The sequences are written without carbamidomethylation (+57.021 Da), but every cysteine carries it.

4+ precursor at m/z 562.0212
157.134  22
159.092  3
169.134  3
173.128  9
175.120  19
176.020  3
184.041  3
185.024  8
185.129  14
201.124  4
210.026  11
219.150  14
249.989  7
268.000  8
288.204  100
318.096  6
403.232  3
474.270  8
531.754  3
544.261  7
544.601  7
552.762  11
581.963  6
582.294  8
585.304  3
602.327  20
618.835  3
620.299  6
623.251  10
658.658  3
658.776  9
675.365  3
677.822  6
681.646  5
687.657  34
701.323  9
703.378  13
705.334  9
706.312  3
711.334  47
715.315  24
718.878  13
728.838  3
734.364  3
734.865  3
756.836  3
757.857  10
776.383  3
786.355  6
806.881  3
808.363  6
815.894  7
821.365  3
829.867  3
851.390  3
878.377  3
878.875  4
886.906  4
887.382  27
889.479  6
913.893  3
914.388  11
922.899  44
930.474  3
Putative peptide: IASDDIYLEGISNITQADIR + a calcium ion in place of two protons (+37.947 Da) (site open)
Chance of being right: 90%
Lower-ranked matches: none
Assignments:
157.134  22 "a2"
159.092  3 "?"
169.134  3 "?"
173.128  9 "?"
175.120  19 "y1"
176.020  3 "?"
184.041  3 "?"
185.024  8 "?"
185.129  14 "b2"
201.124  4 "?"
210.026  11 "?"
219.150  14 "?"
249.989  7 "?"
268.000  8 "?"
288.204  100 "y2"
318.096  6 "internal SDD"
403.232  3 "y3"
474.270  8 "y4"
531.754  3 "?"
544.261  7 "?"
544.601  7 "?"
552.762  11 "?"
581.963  6 "?"
582.294  8 "?"
585.304  3 "y5-17"
602.327  20 "y5"
618.835  3 "?"
620.299  6 "?"
623.251  10 "?"
658.658  3 "?"
658.776  9 "?"
675.365  3 "?"
677.822  6 "y12(2+)"
681.646  5 "?"
687.657  34 "?"
701.323  9 "?"
703.378  13 "y6"
705.334  9 "?"
706.312  3 "?"
711.334  47 "?"
715.315  24 "?"
718.878  13 "?"
728.838  3 "?"
734.364  3 "y13(2+)"
734.865  3 "y13(2+) 13C"
756.836  3 "?"
757.857  10 "?"
776.383  3 "?"
786.355  6 "?"
806.881  3 "?"
808.363  6 "?"
815.894  7 "y14(2+)"
821.365  3 "?"
829.867  3 "?"
851.390  3 "?"
878.377  3 "?"
878.875  4 "?"
886.906  4 "?"
887.382  27 "?"
889.479  6 "?"
913.893  3 "?"
914.388  11 "?"
922.899  44 "?"
930.474  3 "?"

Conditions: enzyme=trypsin. Mass spectrometer used: Q Exactive.